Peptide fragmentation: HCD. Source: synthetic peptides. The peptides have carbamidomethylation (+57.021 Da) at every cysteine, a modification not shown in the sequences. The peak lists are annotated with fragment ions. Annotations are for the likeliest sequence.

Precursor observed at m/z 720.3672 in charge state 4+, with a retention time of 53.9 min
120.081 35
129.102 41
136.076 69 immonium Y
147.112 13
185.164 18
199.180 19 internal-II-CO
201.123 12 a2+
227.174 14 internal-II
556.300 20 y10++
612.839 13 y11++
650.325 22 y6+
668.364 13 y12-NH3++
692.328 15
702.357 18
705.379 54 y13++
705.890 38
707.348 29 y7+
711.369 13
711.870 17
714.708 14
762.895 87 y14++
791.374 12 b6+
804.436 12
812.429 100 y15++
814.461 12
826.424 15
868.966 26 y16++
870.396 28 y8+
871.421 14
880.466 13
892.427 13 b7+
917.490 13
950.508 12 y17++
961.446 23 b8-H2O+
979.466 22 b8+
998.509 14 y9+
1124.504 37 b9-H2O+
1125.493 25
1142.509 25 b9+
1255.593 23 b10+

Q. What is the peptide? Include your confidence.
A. DLYHYVTSYIVDGQIIKYGPAYSGR
Confidence in the match: 99%

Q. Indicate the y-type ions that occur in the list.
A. y6, y7, y8, y9, y10, y11, y13, y14, y15, y16 and y17.

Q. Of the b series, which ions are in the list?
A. b6, b7, b8, b9 and b10.